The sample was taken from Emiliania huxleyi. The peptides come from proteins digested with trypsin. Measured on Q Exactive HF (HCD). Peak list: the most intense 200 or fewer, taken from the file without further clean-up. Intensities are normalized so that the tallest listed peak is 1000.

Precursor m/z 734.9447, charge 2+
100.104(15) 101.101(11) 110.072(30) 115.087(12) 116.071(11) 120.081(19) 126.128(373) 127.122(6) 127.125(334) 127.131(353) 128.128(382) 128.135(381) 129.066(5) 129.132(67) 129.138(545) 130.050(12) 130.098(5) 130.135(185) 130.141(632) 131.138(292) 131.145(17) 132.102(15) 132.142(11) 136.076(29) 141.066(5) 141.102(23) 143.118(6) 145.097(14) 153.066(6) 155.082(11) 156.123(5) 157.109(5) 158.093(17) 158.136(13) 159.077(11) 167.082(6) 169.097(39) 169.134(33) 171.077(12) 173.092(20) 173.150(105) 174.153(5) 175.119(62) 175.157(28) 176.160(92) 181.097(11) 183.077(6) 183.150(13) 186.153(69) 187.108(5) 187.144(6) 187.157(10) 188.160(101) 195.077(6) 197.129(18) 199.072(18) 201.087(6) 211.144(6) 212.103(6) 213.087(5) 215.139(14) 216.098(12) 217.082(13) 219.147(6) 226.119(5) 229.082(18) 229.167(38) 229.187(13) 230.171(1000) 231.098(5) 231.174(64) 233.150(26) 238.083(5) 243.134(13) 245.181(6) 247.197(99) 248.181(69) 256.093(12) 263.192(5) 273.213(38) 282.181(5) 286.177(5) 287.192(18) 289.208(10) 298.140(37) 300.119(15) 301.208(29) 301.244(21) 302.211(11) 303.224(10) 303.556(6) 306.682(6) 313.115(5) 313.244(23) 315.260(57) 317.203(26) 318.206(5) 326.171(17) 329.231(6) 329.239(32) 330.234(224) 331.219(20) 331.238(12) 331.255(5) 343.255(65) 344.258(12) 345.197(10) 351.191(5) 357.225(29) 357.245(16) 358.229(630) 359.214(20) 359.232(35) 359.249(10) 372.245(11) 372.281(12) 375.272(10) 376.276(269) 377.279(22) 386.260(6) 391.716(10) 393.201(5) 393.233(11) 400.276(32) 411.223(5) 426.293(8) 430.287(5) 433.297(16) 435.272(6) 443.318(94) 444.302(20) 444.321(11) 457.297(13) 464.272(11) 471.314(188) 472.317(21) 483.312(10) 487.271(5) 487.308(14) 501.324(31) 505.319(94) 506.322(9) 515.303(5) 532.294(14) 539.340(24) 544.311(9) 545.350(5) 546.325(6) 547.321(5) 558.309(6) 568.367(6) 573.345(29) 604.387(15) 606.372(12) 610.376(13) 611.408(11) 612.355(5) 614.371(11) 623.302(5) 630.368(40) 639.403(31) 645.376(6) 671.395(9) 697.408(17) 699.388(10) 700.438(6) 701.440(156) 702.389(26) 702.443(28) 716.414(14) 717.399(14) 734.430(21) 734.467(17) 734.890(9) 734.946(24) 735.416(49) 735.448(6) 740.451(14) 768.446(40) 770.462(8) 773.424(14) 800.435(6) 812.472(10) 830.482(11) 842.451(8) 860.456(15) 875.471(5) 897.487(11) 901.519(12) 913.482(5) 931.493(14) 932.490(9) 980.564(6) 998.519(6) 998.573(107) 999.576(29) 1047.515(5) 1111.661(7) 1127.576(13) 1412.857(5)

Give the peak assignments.
376.276 [y1] | 505.319 [y2] | 604.387 [y3] | 701.440 [y4] | 830.482 [y5] | 901.519 [y6] | 998.573 [y7] | 1111.661 [y8] | 358.229 [b1] | 471.314 [b2] | 568.367 [b3] | 639.403 [b4] | 768.446 [b5] | 359.249 [y1-NH3] | 487.308 [y2-H2O] | 812.472 [y5-H2O] | 980.564 [y7-H2O] | 330.234 [a1] | 443.318 [a2] | 611.408 [a4] | 740.451 [a5] | 734.946 [parent 2+] | 282.181 [internal-LPA] | 298.140 [internal-PAE] | 326.171 [internal-EPV] | 411.223 [internal-LPAE] | 623.302 [internal-PAEPVE] | 230.171 [whole tag] | 126.128 [tag reporter] | 127.122 [tag reporter] | 127.125 [tag reporter] | 127.131 [tag reporter] | 128.128 [tag reporter] | 128.135 [tag reporter] | 129.132 [tag reporter] | 129.138 [tag reporter] | 130.135 [tag reporter] | 130.141 [tag reporter] | 131.138 [tag reporter] | 131.145 [tag reporter] | 132.142 [tag reporter iso1] | 231.174 [whole tag iso1] | 331.238 [a1 iso1] | 359.232 [b1 iso1] | 377.279 [y1 iso1] | 444.321 [a2 iso1] | 472.317 [b2 iso1] | 506.322 [y2 iso1] | 702.443 [y4 iso1] | 735.448 [parent 2+ iso1] | 999.576 [y7 iso1]

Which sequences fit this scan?
[+229.1629]-QLPAEPVEK[+229.1629], probability 0.99

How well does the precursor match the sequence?
From the calculated m/z, 734.9424, an error of +3.1 ppm follows.

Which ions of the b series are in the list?
b1, b2, b3, b4 and b5.